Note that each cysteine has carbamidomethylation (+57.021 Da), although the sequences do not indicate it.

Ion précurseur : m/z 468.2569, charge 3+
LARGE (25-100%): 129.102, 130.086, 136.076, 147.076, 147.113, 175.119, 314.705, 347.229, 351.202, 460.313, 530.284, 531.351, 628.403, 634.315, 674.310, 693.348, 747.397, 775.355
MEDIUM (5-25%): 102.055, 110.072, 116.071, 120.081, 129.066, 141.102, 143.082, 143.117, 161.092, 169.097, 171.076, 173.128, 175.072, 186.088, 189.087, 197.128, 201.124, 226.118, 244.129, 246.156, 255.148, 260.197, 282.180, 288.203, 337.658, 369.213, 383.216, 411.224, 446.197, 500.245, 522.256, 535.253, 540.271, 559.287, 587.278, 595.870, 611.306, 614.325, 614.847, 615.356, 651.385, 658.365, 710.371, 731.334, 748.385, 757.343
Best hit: SSDRLDTPALSLK (99%)
Modified residues: none
Chemical formula: C59H103N17O22
Calculated mass: 1401.7464 Da
Error: +1.8 ppm
Explained intensity: 53%
Bond coverage: 11 of 12
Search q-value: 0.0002
From protein: Collagen type VI alpha 3 chain (COL6A3, A0ABI7X184)
Location: 746-758
Species: Felis catus
Order not shown by the fragments: D3-R4
Fragment matches:
- 147.11: y1 +K
- 260.20: y2 +L
- 347.23: y3 +S
- 460.31: y4 +L
- 531.35: y5 +A
- 628.40: y6 +P
- 314.71: y6^2+
- 614.85: y11^2+
- 658.37: y12^2+ +S
- 175.07: b2 +SS
- 446.20: b4 +DR
- 559.29: b5 +L
- 674.31: b6 +D
- 337.66: b6^2+
- 775.36: b7 +T
- 129.10: y1-H2O
- 130.09: y1-NH3
- 757.34: b7-H2O
- 147.08: a2
- 141.10: int PA-CO
- 169.10: int PA
- 173.13: int LS-CO
- 201.12: int LS
- 282.18: int PAL
- 369.21: int PALS
- 500.25: int DRLD

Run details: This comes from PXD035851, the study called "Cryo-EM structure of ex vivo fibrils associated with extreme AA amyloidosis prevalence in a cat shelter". The sample was sourced from Felis catus. Recorded for this sample: strain: domestic short hair; material: kidney; health: AA amyloidosis with renal failure; setting: animal shelter. Enzyme used for proteolysis: trypsin. Instrument: Q Exactive (fragmentation by HCD).